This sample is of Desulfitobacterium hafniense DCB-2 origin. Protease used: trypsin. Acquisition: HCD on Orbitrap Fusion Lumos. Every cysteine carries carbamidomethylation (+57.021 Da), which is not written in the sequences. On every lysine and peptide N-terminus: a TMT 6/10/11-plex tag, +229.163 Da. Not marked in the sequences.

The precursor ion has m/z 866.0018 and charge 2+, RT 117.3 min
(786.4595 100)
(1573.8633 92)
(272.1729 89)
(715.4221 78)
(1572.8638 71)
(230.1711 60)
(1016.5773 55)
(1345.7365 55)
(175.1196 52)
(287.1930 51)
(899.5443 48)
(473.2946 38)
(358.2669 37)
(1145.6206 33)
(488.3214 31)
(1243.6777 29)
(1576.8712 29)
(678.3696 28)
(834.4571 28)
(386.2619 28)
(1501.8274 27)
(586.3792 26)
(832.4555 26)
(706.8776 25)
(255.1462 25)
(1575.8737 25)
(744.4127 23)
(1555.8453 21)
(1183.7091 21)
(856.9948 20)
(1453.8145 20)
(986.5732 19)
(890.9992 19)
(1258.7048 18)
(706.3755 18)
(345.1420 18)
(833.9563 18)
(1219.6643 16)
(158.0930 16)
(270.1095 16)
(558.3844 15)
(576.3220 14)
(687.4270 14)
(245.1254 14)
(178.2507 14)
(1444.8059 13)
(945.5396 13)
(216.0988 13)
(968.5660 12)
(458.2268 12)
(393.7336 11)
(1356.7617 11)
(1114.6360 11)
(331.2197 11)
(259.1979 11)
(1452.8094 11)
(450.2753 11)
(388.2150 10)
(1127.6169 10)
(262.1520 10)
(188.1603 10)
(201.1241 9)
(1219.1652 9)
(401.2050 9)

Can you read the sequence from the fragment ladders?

The neutral mass is 1729.989 Da for the 2+ precursor at m/z 866.0018.

y ions read from the C-terminal end; the starting point is water plus a proton (19.018):
y1 175.1196: +156.1018 = R
y2 262.1520: +87.0324 = S
y4 488.3214: +226.1694 = tentatively L/I + L/I
y ion 832.4555: +344.1341 = an unresolved gap
y ion 945.5396: +113.0841 = L/I
y ion 1016.5773: +71.0377 = A
y ion 1145.6206: +129.0433 = E
y ion 1258.7048: +113.0842 = L/I
y ion 1345.7365: +87.0317 = S
y ion 1444.8059: +99.0694 = V
Between the last y ion and the whole peptide (MH+): 286.19 = G with the terminal +229.16

The b series is read from the N-terminus and starts from a proton (1.007):
b1 287.1930: +286.1857 = G with the terminal +229.16
b2 386.2619: +99.0689 = V
b3 473.2946: +87.0327 = S
b4 586.3792: +113.0846 = L/I
b5 715.4221: +129.0429 = E
b6 786.4595: +71.0374 = A
b7 899.5443: +113.0848 = L/I
b8 986.5732: +87.0289 = S
b9 1114.6360: +128.0628 = Q
b10 1243.6777: +129.0417 = E
b11 1356.7617: +113.0840 = L/I
Step from the final b ion to the whole peptide (MH+ - H2O): 356.22 = an unresolved gap

Joining the ladders at b 1356.7617 and y 262.1520: 113.09 = L/I

Sequence matched: GVSLEAISQELLSR (theoretical mass 1729.978 Da). Note that the steps do not separate L from I.

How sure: very high
Annotation: y1 = 175.1196 | y2 = 262.1520 | y4 = 488.3214 | y7 = 832.4555 | y8 = 945.5396 | y9 = 1016.5773 | y10 = 1145.6206 | y11 = 1258.7048 | y12 = 1345.7365 | y13 = 1444.8059 | b1 = 287.1930 | b2 = 386.2619 | b3 = 473.2946 | b4 = 586.3792 | b5 = 715.4221 | b6 = 786.4595 | b7 = 899.5443 | b8 = 986.5732 | b9 = 1114.6360 | b10 = 1243.6777 | b11 = 1356.7617 | y1-NH3 = 158.0930 | y2-NH3 = 245.1254 | y10-H2O = 1127.6169 | b8-H2O = 968.5660 | b12-NH3 = 1452.8094 | a1 = 259.1979 | a2 = 358.2669 | a4 = 558.3844 | a5 = 687.4270 | parent-H2O^2+ = 856.9948 | int. SL = 201.1241 | int. SQ = 216.0988 | int. SQE = 345.1420 | int. SLEA = 401.2050 | int. ISQE = 458.2268 | cleaved tag = 230.1711